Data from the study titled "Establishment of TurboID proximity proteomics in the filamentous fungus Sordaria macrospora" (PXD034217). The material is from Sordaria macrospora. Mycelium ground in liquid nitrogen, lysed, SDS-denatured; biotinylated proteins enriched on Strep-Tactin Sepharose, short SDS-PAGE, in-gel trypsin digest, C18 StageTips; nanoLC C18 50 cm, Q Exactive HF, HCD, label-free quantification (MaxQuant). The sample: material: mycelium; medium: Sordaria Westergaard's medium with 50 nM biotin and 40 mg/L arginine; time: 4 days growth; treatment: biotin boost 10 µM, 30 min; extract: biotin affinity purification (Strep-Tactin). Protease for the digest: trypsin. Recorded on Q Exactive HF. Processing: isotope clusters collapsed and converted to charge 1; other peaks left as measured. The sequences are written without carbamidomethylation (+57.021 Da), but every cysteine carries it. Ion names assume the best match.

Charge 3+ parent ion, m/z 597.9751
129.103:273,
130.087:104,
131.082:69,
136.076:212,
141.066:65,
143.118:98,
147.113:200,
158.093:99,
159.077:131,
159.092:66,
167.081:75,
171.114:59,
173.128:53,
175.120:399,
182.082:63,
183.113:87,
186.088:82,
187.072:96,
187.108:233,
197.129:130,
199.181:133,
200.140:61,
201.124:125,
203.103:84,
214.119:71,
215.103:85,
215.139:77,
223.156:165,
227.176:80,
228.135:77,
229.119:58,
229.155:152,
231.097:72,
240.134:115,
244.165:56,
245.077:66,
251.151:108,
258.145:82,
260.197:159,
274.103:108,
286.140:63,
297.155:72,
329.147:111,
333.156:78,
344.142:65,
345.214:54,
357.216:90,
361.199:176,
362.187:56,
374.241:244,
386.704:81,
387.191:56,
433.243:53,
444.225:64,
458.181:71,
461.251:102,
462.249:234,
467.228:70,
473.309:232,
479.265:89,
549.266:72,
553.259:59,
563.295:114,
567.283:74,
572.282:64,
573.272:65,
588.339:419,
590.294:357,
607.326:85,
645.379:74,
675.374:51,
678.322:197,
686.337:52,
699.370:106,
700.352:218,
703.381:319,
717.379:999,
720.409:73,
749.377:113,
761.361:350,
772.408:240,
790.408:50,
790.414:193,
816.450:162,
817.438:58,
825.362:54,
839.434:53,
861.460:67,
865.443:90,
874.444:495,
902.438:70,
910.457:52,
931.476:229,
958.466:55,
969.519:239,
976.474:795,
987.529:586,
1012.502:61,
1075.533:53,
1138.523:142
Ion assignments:
y_1+ 147.113
y_2+ 260.197
y_3+ 374.241
y_4+ 473.309
y_5+ 588.339
y_6+ 717.379
y_7+ 816.450
y_8+ 931.476
b_4+ 461.251
b_5+ 590.294
b_6+ 703.381
b_7+ 790.408
b_9+ 976.474
y_1-H2O+ 129.103
y_1-NH3+ 130.087
y_3-NH3+ 357.216
y_6-H2O+ 699.370
y_6-NH3+ 700.352
b_3-NH3+ 297.155
b_4-NH3+ 444.225
b_5-H2O+ 572.282
b_5-NH3+ 573.272
b_7-H2O++ 386.704
b_7-NH3++ 387.191
b_9-H2O+ 958.466
SAD internal 274.103
ADV internal 286.140
DVN internal 329.147
GQF internal 333.156
What it could be: {"KGQFELSADVEDVNLK": 0.99}
Mods: none; Chemical formula: C78H126N20O28; Mass error: -0.9 ppm; Cleavages seen: 12 of 15; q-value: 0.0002; Protein match: Aspartate--tRNA ligase, cytoplasmic (SMACR_00193, A0A8S9A0Y6); Species: Sordaria macrospora; Neutral mass: 1790.903 Da; Order taken from the database: K1-F4